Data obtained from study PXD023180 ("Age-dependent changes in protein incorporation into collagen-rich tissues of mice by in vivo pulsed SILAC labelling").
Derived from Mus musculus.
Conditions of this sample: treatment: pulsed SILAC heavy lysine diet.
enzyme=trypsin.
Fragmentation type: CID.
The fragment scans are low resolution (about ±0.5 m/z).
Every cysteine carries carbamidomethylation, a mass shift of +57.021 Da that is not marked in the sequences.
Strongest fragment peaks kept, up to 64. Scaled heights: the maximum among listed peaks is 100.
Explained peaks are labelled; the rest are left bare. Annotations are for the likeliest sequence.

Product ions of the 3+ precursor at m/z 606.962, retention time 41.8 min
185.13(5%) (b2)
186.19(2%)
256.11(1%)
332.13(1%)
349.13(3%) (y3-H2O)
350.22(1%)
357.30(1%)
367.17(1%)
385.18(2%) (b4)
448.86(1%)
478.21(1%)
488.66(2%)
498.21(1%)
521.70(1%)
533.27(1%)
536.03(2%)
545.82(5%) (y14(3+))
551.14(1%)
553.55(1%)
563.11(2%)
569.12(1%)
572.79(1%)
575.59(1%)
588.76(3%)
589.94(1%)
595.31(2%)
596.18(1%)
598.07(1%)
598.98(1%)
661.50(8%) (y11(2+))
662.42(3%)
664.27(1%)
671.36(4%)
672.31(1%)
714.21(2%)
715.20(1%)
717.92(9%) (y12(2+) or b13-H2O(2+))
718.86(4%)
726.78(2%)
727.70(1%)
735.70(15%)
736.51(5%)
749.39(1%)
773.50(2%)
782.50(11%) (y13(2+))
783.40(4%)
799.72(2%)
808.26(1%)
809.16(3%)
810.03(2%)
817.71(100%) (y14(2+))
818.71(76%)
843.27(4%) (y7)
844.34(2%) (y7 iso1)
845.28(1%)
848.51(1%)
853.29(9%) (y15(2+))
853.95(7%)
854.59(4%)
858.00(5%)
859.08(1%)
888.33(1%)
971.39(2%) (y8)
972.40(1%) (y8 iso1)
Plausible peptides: {"LAAELNHVQESMEGYK": "50%", "LAAELNHVQEAM[Oxidation]EGYK": "50%"}
More than one sequence is compatible with the scan.
Measured neutral mass: 1817.864 Da